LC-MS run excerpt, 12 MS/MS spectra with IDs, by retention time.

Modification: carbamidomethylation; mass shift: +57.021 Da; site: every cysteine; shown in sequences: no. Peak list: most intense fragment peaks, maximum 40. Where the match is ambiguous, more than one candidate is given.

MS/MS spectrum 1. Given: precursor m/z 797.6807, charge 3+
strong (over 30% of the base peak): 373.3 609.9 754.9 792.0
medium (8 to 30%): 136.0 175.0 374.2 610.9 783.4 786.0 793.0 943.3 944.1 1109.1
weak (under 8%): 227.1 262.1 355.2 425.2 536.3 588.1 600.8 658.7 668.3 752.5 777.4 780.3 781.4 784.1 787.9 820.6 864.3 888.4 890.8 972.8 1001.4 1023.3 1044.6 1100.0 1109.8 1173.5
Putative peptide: EAYRGSSSYGDSSRGYGYTGDR (0.99)
Peak annotations:
136.0: Imm-Y
175.0: y1
600.8: y11-H2O++
609.9: y11++
668.3: y6
752.5: b14++
754.9: y21+++
777.4: y14++
792.0: parent-H2O+++
864.3: y16++
888.4: y8
890.8: b17++
1001.4: b9
1044.6: y9
1100.0: b21-H2O++
1109.1: b21++
1173.5: b11

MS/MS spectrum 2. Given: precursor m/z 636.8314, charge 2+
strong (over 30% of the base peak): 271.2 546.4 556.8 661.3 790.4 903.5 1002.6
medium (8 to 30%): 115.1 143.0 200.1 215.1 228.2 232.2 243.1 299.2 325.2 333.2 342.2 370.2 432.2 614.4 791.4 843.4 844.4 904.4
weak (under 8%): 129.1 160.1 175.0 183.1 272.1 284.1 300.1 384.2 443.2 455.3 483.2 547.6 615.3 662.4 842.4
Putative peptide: AAQVLEDNVTGR (0.99)
Peak annotations:
115.1: a2
143.0: b2
175.0: y1
215.1: y2-NH3
232.2: y2
243.1: a3
271.2: b3
333.2: y3
342.2: a4
370.2: b4
432.2: y4
443.2: y8-H2O++
455.3: a5
483.2: b5
546.4: y5
547.6: y5 isotope
556.8: y10-H2O++
661.3: y6
662.4: y6 isotope
790.4: y7
791.4: y7 isotope
903.5: y8
904.4: y8 isotope
1002.6: y9

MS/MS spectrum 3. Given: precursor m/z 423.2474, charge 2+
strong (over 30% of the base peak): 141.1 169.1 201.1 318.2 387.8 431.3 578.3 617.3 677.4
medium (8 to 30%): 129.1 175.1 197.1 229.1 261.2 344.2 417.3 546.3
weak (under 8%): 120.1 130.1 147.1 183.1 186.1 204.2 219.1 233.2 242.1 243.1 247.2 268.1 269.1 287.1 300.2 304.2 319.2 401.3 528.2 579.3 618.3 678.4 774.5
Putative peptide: APVFIGGGK (0.99)
Peak annotations:
120.1: Imm-F
129.1: y1-H2O
141.1: a2
147.1: y1
169.1: b2
186.1: y2-H2O
204.2: y2
243.1: y3-H2O
261.2: y3
268.1: b3
300.2: y4-H2O
318.2: y4
387.8: y8++
431.3: y5
528.2: b5
578.3: y6
579.3: y6 isotope
677.4: y7
678.4: y7 isotope
774.5: y8

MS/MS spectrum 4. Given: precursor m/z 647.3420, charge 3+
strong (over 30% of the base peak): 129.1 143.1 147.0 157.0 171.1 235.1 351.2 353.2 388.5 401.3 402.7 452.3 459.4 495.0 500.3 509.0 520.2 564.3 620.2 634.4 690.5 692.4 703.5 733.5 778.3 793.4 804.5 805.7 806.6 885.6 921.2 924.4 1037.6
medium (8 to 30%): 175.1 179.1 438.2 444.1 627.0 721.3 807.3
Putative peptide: VAAEKPHAVIMTGDLTMR (0.99)
Peak annotations:
143.1: a2
171.1: b2
175.1: y1
353.2: b4-H2O
402.7: b8++
452.3: b9++
509.0: b10++
692.4: y6
721.3: y13++
733.5: b7
793.4: y7
804.5: b8
885.6: y16++
921.2: y17++
924.4: y8
1037.6: y9

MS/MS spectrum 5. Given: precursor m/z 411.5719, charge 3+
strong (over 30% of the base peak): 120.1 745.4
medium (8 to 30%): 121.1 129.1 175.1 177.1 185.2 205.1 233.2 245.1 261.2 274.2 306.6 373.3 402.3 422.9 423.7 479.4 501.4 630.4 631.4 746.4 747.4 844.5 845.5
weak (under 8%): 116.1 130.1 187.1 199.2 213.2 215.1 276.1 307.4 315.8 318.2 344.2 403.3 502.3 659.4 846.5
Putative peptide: AGFLVDEVKVR (0.99)
Peak annotations:
120.1: Imm-F
129.1: b2
175.1: y1
245.1: b5++
274.2: y2
276.1: b3
315.8: y5++
373.3: y6++
402.3: y3
403.3: y3 isotope
422.9: y7++
479.4: y8++
501.4: y4
502.3: y4 isotope
630.4: y5
631.4: y5 isotope
745.4: y6
746.4: y6 isotope
844.5: y7
845.5: y7 isotope

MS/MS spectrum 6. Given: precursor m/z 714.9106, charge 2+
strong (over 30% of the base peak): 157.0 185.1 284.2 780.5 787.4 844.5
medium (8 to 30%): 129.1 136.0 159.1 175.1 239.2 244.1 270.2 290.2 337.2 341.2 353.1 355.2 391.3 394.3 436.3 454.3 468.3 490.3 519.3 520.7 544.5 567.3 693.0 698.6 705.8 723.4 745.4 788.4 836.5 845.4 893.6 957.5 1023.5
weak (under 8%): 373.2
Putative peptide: AIVSTIGPTVVM(ox)PK (0.99)
Peak annotations:
129.1: y1-H2O
157.0: a2
185.1: b2
244.1: y2
284.2: b3
353.1: b4-H2O
373.2: y3-H2O
391.3: y3
394.3: y7++
454.3: b5-H2O
490.3: y4
567.3: b6-H2O
705.8: parent-H2O++
787.4: y7
788.4: y7 isotope
844.5: y8
845.4: y8 isotope
957.5: y9

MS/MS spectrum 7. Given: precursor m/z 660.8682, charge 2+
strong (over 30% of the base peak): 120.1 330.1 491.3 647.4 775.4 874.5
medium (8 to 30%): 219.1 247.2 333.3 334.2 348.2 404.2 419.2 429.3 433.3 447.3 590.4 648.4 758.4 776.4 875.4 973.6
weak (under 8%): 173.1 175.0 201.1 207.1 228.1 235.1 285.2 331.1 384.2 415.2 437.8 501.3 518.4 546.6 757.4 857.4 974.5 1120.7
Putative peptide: LSFVVQGVSASAR (0.99)
Peak annotations:
120.1: Imm-F
173.1: a2
175.0: y1
201.1: b2
228.1: y2-H2O
330.1: b3-H2O
333.3: y3
348.2: b3
404.2: y4
419.2: a4
429.3: b4-H2O
437.8: y9++
447.3: b4
491.3: y5
518.4: a5
590.4: y6
647.4: y7
648.4: y7 isotope
757.4: y8-H2O
758.4: y8-NH3
775.4: y8
776.4: y8 isotope
857.4: y9-NH3
874.5: y9
875.4: y9 isotope
973.6: y10
974.5: y10 isotope
1120.7: y11

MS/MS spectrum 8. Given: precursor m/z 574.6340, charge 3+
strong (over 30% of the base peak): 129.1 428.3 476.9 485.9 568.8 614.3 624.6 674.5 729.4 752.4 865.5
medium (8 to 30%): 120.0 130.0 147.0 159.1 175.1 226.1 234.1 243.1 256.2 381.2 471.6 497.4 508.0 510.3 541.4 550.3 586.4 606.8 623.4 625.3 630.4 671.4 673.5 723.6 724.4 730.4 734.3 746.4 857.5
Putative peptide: REAAWDKLELEFSK (0.99)
Peak annotations:
120.0: Imm-F
129.1: a1 or y1-H2O
147.0: y1
159.1: Imm-W
234.1: y2
381.2: y3
428.3: b4
476.9: b8-H2O++
485.9: b8++
497.4: y8++
510.3: y4
541.4: b9-H2O++
550.3: b9++
568.8: parent-H2O+++
606.8: b10++
614.3: b5
623.4: y5
671.4: b11++
674.5: y11-H2O++
729.4: b6
730.4: b6 isotope
734.3: y6-H2O
752.4: y6
857.5: b7
865.5: y7

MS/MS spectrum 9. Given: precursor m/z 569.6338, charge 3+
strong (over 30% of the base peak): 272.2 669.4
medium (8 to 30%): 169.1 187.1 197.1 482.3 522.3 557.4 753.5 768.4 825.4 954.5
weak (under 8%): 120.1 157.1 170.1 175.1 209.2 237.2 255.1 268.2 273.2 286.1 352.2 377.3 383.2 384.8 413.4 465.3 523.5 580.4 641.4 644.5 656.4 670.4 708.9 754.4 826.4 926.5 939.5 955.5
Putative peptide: HVDLGFVGEPVAVDPR (0.99)
Peak annotations:
120.1: Imm-F
157.1: y1-H2O
175.1: y1
209.2: a2
237.2: b2
255.1: y2-NH3
272.2: y2
352.2: b3
377.3: y7++
384.8: b7++
413.4: b8++
465.3: b4
522.3: b5
557.4: y5
641.4: a6
656.4: y6
669.4: b6
670.4: b6 isotope
753.5: y7
754.4: y7 isotope
768.4: b7
825.4: b8
826.4: b8 isotope
939.5: y9
954.5: b9
955.5: b9 isotope

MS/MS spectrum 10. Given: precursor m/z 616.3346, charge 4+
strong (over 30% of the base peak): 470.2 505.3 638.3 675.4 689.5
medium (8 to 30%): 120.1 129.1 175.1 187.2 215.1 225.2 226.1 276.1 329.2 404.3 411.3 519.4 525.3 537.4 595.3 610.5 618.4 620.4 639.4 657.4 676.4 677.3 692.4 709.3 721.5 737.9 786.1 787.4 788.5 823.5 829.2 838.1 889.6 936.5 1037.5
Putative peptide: SHWNIANITPKDPVTLGLTTQR (0.99)
Peak annotations:
175.1: y1
225.2: b2
404.3: y3
411.3: b3
470.2: y13-H2O+++
505.3: y4
519.4: b9++
525.3: b4
618.4: y5
620.4: b5-H2O
638.3: b5
639.4: b5 isotope
657.4: y6-H2O
675.4: y6
676.4: y6 isotope
689.5: b12++
692.4: b6-NH3
709.3: b6
737.9: b13++
787.4: b14++
788.5: y7
823.5: b7
829.2: b15-H2O++
838.1: b15++
889.6: y8
936.5: b8
1037.5: b9

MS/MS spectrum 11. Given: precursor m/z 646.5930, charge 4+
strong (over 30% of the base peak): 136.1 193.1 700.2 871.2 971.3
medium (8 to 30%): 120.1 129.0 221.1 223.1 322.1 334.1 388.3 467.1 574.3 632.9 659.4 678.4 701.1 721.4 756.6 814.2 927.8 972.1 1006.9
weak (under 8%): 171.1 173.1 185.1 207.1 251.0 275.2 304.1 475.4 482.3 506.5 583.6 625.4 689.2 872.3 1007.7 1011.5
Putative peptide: GYTSYASLNDLPIRDPVFADLKK (0.99)
Peak annotations:
120.1: Imm-F
129.0: y1-H2O
136.1: Imm-Y
193.1: a2
221.1: b2
275.2: y2
304.1: b3-H2O
322.1: b3
388.3: y3
467.1: y12+++
574.3: y5
625.4: b6-H2O
632.9: b12-H2O++
700.2: y12++
721.4: y6
756.6: y13++
814.2: y14++
871.2: y15++
927.8: y16++
971.3: y17++
1006.9: y18++

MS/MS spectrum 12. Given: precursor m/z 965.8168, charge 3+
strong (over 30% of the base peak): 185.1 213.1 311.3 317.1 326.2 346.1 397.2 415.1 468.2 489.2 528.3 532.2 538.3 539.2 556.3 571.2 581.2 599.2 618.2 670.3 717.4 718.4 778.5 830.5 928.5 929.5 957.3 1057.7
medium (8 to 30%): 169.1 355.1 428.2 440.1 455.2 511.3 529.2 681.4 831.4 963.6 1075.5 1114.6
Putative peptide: AIAQATPMADPSVSPVNMGNLIVEGDAAR (0.90)
Peak annotations:
185.1: b2
317.1: y3
428.2: b9++
455.2: b5
489.2: y5
556.3: b6
618.2: y6
717.4: y7
718.4: y7 isotope
778.5: y15++
830.5: y8
831.4: y8 isotope
963.6: y19++
1114.6: y11

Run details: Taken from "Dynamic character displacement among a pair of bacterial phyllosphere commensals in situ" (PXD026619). Organisms in this study: Rhizobium sp. Leaf68 and Sphingomonas sp. Leaf257. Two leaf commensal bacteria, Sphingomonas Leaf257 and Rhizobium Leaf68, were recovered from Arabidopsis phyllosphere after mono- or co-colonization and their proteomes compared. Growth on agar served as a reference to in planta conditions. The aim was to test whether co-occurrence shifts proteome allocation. Proteins were subjected to digestion with trypsin. Instrument used: Orbitrap Fusion. Fragmentation used: HCD. Expect fragment mass errors of up to 0.5 m/z.